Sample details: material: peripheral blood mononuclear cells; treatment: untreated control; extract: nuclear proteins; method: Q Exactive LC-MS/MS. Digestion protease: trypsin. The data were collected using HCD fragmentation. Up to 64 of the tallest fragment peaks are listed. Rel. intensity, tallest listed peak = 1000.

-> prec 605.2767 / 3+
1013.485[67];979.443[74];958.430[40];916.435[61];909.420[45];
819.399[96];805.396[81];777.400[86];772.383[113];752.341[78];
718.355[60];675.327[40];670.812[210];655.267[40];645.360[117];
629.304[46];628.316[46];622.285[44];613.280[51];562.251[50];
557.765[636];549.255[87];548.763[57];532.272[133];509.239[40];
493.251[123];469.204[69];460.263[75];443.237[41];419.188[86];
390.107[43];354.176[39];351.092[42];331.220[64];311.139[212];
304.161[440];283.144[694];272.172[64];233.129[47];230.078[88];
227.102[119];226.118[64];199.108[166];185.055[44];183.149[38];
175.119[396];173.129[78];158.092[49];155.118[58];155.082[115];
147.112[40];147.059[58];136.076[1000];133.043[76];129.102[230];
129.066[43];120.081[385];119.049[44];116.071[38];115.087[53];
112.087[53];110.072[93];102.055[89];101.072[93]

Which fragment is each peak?
175.119: y1 | 331.220: y2 | 460.263: y3 | 509.239: y9^2+ | 557.765: y10^2+ | 622.285: y11^2+ | 670.812: y12^2+ | 752.341: y13^2+ | 311.139: b2 | 158.092: y1-NH3 | 443.237: y3-NH3 | 628.316: y5-H2O | 629.304: y5-NH3 | 548.763: y10-H2O^2+ | 549.255: y10-NH3^2+ | 613.280: y11-H2O^2+ | 283.144: a2 | 129.066: internal GA | 155.082: internal PG | 199.108: internal PE-CO | 226.118: internal PGA | 227.102: internal PE | 354.176: internal PGAQ | 469.204: internal PGAQD | 101.072: Imm-Q | 102.055: Imm-E | 112.087: Imm-R-NH3 | 120.081: Imm-F | 136.076: Imm-Y

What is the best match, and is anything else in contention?
YFYPEPGAQDADERR [0.99]

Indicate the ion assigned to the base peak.
Identity of m/z 136.076: Imm-Y - the immonium ion of tyrosine.

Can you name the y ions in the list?
y1, y2, y3, y9, y10, y11, y12 and y13.

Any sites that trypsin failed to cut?
1 missed, following R14.

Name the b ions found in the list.
b2.